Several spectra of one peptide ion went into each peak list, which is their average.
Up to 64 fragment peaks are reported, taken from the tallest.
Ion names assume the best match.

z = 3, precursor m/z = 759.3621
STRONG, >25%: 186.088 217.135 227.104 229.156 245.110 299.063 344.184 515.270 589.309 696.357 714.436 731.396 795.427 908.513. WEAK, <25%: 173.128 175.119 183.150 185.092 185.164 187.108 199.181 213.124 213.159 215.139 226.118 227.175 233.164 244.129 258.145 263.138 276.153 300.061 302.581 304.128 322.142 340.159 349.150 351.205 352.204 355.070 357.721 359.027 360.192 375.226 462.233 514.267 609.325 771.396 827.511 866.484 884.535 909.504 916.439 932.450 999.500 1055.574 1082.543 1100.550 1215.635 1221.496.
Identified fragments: 276.153: y2, 375.226: y3, 609.325: y5, 696.357: y6, 795.427: y7, 908.513: y8, 1055.574: y9, 186.088: b2, 349.150: b3, 462.233: b4, 1221.496: b11, 258.145: y2-H2O, 304.128: internal-SSF-H2O, 322.142: internal-SSF, 909.504: y8 iso1
Call: GQYINQEDSDAFIVSSFVEK
Est. probability: 99%
Could also be: none found
Elemental formula: C101H150N24O36
Monoisotopic mass: 2275.0645 Da

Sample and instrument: Origin (species): Escherichia coli. These are HCD spectra.